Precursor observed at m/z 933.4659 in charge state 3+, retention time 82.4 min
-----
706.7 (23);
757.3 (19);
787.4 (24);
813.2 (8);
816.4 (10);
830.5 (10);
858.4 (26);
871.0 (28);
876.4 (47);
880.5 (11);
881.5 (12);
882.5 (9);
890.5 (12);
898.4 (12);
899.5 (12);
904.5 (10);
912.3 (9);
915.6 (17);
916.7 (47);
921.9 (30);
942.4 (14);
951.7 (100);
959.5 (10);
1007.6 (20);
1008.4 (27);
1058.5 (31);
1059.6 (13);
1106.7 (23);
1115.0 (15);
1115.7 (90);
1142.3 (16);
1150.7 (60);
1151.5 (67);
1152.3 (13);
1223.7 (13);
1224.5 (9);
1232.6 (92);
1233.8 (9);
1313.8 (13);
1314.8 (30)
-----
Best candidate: ATYYANTIADSDTPNKLEQSLQQVK, confident
Molecular formula: C121H192N32O44
Calculated monoisotopic mass: 2797.3770 Da
Precursor error: -0.4 ppm
Share of listed intensity explained: 34%
Residues the ladder does not order: A1-T2, S11-T13, N15-L17, Q19-K25
Ion assignments:
-----
706.7 (23) [y12(2+)];
757.3 (19) [y13(2+) or a7];
787.4 (24) [unknown];
813.2 (8) [unknown];
816.4 (10) [unknown];
830.5 (10) [y7];
858.4 (26) [y15(2+)];
871.0 (28) [unknown];
876.4 (47) [y23(3+)];
880.5 (11) [b8-18];
881.5 (12) [b8-17];
882.5 (9) [unknown];
890.5 (12) [unknown];
898.4 (12) [b8];
899.5 (12) [unknown];
904.5 (10) [unknown];
912.3 (9) [unknown];
915.6 (17) [y16(2+)];
916.7 (47) [unknown];
921.9 (30) [unknown];
942.4 (14) [unknown];
951.7 (100) [unknown];
959.5 (10) [y8];
1007.6 (20) [y18(2+)];
1008.4 (27) [unknown];
1058.5 (31) [y19(2+)];
1059.6 (13) [unknown];
1106.7 (23) [unknown];
1115.0 (15) [y20(2+)];
1115.7 (90) [unknown];
1142.3 (16) [unknown];
1150.7 (60) [y21(2+)];
1151.5 (67) [unknown];
1152.3 (13) [unknown];
1223.7 (13) [unknown];
1224.5 (9) [unknown];
1232.6 (92) [unknown];
1233.8 (9) [unknown];
1313.8 (13) [y23(2+)];
1314.8 (30) [y11]
-----

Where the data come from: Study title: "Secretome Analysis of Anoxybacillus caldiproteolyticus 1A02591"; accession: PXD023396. The sample was taken from Thermaerobacillus caldiproteolyticus. The sample: strain: 1A02591; material: culture supernatant (secretome); medium: casein medium (0.3% casein, 0.2% yeast extract, artificial seawater, pH 7.5); time: 12 h growth at 55°C; extract: TCA/acetone precipitated proteins, trypsin digest; genome: JAEILW000000000. Digestion was done with trypsin. Measured on LTQ Orbitrap Elite (CID). MS2 resolution: low (0.5 m/z tolerance).